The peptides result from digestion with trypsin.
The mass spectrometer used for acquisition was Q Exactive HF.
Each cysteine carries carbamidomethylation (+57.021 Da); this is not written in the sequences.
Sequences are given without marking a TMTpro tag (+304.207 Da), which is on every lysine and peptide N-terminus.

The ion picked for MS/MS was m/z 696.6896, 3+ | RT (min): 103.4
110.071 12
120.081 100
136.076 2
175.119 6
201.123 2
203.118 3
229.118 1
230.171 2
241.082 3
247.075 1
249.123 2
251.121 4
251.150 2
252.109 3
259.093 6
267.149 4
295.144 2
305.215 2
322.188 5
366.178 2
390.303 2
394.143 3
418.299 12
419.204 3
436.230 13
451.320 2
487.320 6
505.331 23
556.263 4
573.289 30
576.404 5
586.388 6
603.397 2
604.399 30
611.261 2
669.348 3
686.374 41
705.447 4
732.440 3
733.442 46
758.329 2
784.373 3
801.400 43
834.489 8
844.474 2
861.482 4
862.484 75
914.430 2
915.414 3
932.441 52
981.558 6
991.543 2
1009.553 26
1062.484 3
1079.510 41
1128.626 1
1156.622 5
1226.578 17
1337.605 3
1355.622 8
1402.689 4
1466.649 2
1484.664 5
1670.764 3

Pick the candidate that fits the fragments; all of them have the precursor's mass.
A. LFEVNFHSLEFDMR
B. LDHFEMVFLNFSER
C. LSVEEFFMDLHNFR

C, i.e. LSVEEFFMDLHNFR.

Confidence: 0.99
Ions assigned: 110.071 [immonium H] | 120.081 [immonium F] | 175.119 [y1] | 201.123 [internal-VE-CO] | 229.118 [internal-VE] | 241.082 [internal-EE-H2O] | 247.075 [internal-MD] | 251.150 [internal-LH] | 252.109 [internal-HN] | 259.093 [internal-EE] | 267.149 [internal-FF-CO] | 295.144 [internal-FF] | 305.215 [tag ion] | 322.188 [y2] | 366.178 [internal-DLH] | 390.303 [a1] | 394.143 [internal-FMD] | 418.299 [b1] | 419.204 [y3-NH3] | 436.230 [y3] | 487.320 [b2-H2O] | 505.331 [b2] | 556.263 [y4-NH3] | 573.289 [y4] | 576.404 [a3] | 586.388 [b3-H2O] | 604.399 [b3] | 669.348 [y5-NH3] | 686.374 [y5] | 705.447 [a4] | 733.442 [b4] | 784.373 [y6-NH3] | 801.400 [y6] | 834.489 [a5] | 844.474 [b5-H2O] | 862.484 [b5] | 914.430 [y7-H2O] | 915.414 [y7-NH3] | 932.441 [y7] | 981.558 [a6] | 991.543 [b6-H2O] | 1009.553 [b6] | 1062.484 [y8-NH3] | 1079.510 [y8] | 1128.626 [a7] | 1156.622 [b7] | 1226.578 [y9] | 1337.605 [y10-H2O] | 1355.622 [y10] | 1402.689 [b9] | 1466.649 [y11-H2O] | 1484.664 [y11] | 1670.764 [y13]